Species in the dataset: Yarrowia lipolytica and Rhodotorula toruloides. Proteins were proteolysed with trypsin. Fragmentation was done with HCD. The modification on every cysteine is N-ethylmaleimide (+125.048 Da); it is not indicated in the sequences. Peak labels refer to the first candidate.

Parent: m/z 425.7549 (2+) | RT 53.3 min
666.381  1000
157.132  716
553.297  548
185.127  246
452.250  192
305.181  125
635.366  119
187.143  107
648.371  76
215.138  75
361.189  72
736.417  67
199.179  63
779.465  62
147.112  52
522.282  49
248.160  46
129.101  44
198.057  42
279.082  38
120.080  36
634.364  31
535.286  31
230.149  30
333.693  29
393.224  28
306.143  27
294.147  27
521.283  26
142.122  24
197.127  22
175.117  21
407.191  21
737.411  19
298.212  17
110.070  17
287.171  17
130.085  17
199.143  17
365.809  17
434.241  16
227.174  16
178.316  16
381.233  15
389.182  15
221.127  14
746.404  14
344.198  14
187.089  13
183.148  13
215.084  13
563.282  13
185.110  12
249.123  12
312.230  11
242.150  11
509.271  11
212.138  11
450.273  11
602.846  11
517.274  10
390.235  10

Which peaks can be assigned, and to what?
imm. F at 120.080, y1-H2O at 129.101, y1-NH3 at 130.085, y1 at 147.112, a2 at 157.132, b2 at 185.127, internal IT-CO at 187.143, internal IT-H2O at 197.127, internal LI-CO at 199.179, internal IT at 215.138, internal TF-CO at 221.127, internal LI at 227.174, y2-H2O at 230.149, y2 at 248.160, internal TF at 249.123, y3-H2O at 287.171, b3 at 298.212, y3 at 305.181, internal TFG at 306.143, y6(2+) at 333.693, y7-H2O(2+) at 381.233, y7(2+) at 390.235, internal TFGT at 407.191, y4-H2O at 434.241, y4 at 452.250, y5-H2O at 535.286, y5 at 553.297, y6-H2O at 648.371, y6 at 666.381, y7 at 779.465

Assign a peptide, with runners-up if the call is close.
1) ALITFGTK - confident